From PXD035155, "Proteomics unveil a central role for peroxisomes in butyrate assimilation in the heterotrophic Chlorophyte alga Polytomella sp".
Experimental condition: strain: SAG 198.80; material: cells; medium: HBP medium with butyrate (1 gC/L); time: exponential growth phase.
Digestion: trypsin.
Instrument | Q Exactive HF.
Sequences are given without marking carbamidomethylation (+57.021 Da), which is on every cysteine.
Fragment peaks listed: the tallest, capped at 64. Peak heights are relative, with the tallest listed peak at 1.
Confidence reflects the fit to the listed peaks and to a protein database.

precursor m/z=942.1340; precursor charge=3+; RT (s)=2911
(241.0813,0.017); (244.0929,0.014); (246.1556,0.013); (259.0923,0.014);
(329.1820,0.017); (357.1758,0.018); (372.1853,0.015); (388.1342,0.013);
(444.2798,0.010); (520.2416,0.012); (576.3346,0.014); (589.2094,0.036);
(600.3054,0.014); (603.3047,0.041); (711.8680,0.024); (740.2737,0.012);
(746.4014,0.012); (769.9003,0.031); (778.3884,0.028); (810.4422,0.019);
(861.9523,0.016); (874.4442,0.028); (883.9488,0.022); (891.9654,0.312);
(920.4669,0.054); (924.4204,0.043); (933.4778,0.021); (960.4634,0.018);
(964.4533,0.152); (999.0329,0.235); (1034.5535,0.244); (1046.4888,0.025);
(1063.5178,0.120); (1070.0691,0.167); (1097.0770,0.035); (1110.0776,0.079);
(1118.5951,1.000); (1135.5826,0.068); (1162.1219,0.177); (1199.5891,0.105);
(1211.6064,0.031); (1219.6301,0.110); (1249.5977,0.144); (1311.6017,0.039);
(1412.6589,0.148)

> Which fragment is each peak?
246.1556 -> y(2), 603.3047 -> y(5), 874.4442 -> y(7), 769.9003 -> y(13)++, 891.9654 -> y(15)++, 999.0329 -> y(17)++, 1034.5535 -> y(18)++, 1070.0691 -> y(19)++, 1118.5951 -> y(20)++, 1162.1219 -> y(21)++, 259.0923 -> b(2), 388.1342 -> b(3), 589.2094 -> b(5), 600.3054 -> y(10)-H2O++, 933.4778 -> y(16)-H2O++, 1110.0776 -> y(20)-NH3++, 241.0813 -> b(2)-H2O, 740.2737 -> b(7)-NH3, 244.0929 -> internal EN

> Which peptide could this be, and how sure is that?
(+42.01)-SEENSPAAITPFHLAFPVRDVEEAR [0.99]

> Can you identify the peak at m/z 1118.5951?
Assignment for m/z 1118.5951: y(20)++, i.e. the last 20 residues (PAAITPFHLAFPVRDVEEAR), charge 2+.

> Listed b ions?
b2, b3 and b5.